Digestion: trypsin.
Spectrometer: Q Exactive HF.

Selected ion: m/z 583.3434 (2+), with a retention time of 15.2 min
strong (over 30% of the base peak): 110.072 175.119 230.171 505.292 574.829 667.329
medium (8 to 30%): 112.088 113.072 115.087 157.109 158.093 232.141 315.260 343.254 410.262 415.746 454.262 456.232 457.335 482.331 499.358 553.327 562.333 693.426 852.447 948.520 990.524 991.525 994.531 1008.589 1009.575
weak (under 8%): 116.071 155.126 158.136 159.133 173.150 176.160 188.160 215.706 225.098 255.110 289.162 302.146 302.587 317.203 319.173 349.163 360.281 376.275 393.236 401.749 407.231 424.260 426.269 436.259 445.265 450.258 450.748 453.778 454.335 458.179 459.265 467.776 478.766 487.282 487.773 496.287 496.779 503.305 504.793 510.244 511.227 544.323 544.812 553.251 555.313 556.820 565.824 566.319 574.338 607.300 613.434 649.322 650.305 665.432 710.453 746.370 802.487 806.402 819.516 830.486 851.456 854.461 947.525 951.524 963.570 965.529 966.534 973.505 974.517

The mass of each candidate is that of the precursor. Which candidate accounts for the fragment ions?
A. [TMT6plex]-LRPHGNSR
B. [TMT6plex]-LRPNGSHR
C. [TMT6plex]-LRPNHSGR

The answer is C. In terms of matched b and y ions, the counts are 5 for A, 7 for B and 11 for C.

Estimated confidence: near certain, 99%
Ions assigned:
| m/z | ion |
|---|---|
| 175.119 | y1 |
| 232.141 | y2 |
| 319.173 | y3 |
| 456.232 | y4 |
| 667.329 | y6 |
| 343.254 | b1 |
| 499.358 | b2 |
| 710.453 | b4 |
| 424.260 | b5++ |
| 467.776 | b6++ |
| 496.287 | b7++ |
| 157.109 | y1-H2O |
| 158.093 | y1-NH3 |
| 302.146 | y3-NH3 |
| 553.251 | y5-NH3 |
| 649.322 | y6-H2O |
| 650.305 | y6-NH3 |
| 806.402 | y7-NH3 |
| 482.331 | b2-NH3 |
| 693.426 | b4-NH3 |
| 830.486 | b5-NH3 |
| 415.746 | b5-NH3++ |
| 459.265 | b6-NH3++ |
| 487.282 | b7-H2O++ |
| 487.773 | b7-NH3++ |
| 315.260 | a1 |
| 574.338 | precursor-H2O++ |
| 574.829 | precursor-NH3++ |
| 225.098 | HS internal |
| 349.163 | PNH internal |
| 110.072 | H immonium |
| 112.088 | R-NH3 immonium |
| 230.171 | whole tag |